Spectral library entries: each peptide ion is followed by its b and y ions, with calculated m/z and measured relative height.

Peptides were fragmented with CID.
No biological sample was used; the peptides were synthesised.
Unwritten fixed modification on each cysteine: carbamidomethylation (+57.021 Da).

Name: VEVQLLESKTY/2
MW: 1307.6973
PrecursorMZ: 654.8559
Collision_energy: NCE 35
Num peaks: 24
229.118 14 b2
283.129 56 y2
328.187 8 b3
411.224 17 y3
427.237 1 y7++
456.245 8 b4
491.266 1 y8++
498.256 27 y4
513.795 4 b9++
540.800 16 y9++
564.319 100 b10++
569.329 27 b5
605.322 1 y10++
627.298 38 y5
682.413 41 b6
740.383 29 y6
811.456 26 b7
853.467 15 y7
898.488 16 b8
981.525 13 y8
1026.583 78 b9
1080.594 15 y9
1127.631 54 b10
1209.636 1 y10

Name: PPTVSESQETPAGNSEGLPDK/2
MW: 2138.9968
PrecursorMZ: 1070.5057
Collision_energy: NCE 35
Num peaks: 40
359.193 46 y3
395.229 7 b4
472.277 4 y4
482.261 7 b5
494.241 1 y10++
529.298 29 y5
593.291 7 y12++
611.304 19 b6
658.341 9 y6
698.336 12 b7
745.373 14 y7
765.358 1 y15++
826.394 22 b8
829.879 1 y16++
859.416 10 y8
916.437 29 y9
922.929 1 y18++
955.437 46 b9
973.453 4 y19++
987.474 8 y10
1021.979 11 y20++
1056.484 52 b10
1084.527 100 y11
1153.537 2 b11
1185.575 59 y12
1224.574 21 b12
1281.596 4 b13
1314.617 23 y13
1395.639 14 b14
1442.676 7 y14
1482.671 5 b15
1529.708 34 y15
1611.713 21 b16
1658.750 11 y16
1668.735 5 b17
1745.782 23 y17
1781.819 48 b18
1844.851 5 y18
1945.899 5 y19
1993.899 15 b20

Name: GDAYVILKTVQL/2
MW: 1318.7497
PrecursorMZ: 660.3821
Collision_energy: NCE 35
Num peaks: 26
244.093 3 b3
260.160 24 y2
351.231 1 y6++
359.229 5 y3
407.156 9 b4
457.308 6 y8++
460.277 9 y4
481.271 1 b9++
506.225 34 b5
530.805 18 b10++
538.839 23 y9++
574.358 4 y10++
588.372 70 y5
594.835 100 b11++
619.309 38 b6
631.871 4 y11++
701.456 48 y6
732.393 58 b7
814.540 74 y7
860.488 17 b8
913.608 28 y8
961.535 17 b9
1060.604 82 b10
1076.671 6 y9
1147.708 1 y10
1188.662 6 b11

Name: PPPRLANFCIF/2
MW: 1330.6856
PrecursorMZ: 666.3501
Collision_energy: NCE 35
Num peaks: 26
195.113 1 b2
279.170 9 y2
281.179 1 b5++
292.166 1 b3
316.698 1 b6++
373.719 2 b7++
439.201 8 y3
447.253 9 b8++
448.267 6 b4
527.269 80 b9++
561.351 9 b5
569.297 12 y9++
583.811 65 b10++
586.269 7 y4
617.824 100 y10++
632.388 20 b6
700.312 2 y5
746.431 24 b7
771.349 1 y6
884.433 3 y7
893.499 24 b8
1040.535 1 y8
1053.530 7 b9
1137.587 43 y9
1166.614 4 b10
1234.640 17 y10

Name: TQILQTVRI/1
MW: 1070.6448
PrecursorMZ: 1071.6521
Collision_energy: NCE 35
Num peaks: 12
343.198 20 b3
387.271 7 y3
456.282 15 b4
488.319 5 y4
584.340 13 b5
616.378 11 y5
685.388 10 b6
729.462 7 y6
784.456 13 b7
842.546 8 y7
940.557 100 b8
970.604 25 y8